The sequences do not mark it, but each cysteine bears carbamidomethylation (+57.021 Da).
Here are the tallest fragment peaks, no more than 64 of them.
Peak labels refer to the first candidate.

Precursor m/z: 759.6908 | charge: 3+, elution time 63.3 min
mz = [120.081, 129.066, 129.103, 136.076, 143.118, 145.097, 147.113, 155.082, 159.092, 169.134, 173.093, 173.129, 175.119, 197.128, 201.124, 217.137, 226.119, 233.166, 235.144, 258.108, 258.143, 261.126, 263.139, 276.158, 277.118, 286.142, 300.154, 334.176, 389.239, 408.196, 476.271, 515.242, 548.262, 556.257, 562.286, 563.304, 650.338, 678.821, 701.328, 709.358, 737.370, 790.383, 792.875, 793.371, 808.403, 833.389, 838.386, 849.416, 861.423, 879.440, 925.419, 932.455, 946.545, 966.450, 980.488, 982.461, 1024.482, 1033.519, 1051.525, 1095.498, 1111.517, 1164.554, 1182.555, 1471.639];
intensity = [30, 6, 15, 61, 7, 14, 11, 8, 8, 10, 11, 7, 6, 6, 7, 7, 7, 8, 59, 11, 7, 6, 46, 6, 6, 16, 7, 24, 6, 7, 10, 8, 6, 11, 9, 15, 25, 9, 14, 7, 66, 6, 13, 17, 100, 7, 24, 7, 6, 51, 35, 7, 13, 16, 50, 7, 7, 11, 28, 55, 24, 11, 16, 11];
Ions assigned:
| m/z | ion |
|---|---|
| 175.119 | y1 +R |
| 701.328 | y5 |
| 838.386 | y6 +H |
| 925.419 | y7 +S |
| 1024.482 | y8 +V |
| 1111.517 | y9 +S |
| 556.257 | y9^2+ |
| 1182.555 | y10 +A |
| 678.821 | y12^2+ +SS |
| 1471.639 | y13 +D |
| 792.875 | y14^2+ +L |
| 849.416 | y15^2+ +L |
| 286.142 | b3 +GDL |
| 1095.498 | b10 |
| 261.126 | y4-17^2+ |
| 1164.554 | y10-18 |
| 258.143 | a3 |
| 408.196 | LM(ox)F internal |
| 120.081 | imm. F |
| 136.076 | imm. Y |
| 793.371 | y14^2+ M+1 |
Ranking:
* GDLM(ox)FLLDSSASVSHYEFSR (confidence 99%)
PTMs: oxidation on M4; Formula: C100H149N25O34S; Calculated monoisotopic mass: 2276.0419 Da; Matched intensity: 34%; Backbone bonds with an ion: 12 of 19; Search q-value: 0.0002; Source protein: von Willebrand factor A domain-containing protein 1 (VWA1, Q6PCB0); Species: Homo sapiens; Measured neutral mass: 2276.051 Da

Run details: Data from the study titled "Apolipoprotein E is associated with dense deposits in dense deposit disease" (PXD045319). Derived from Homo sapiens. The sample: material: laser-microdissected glomeruli (FFPE kidney biopsy). Proteolysis: trypsin.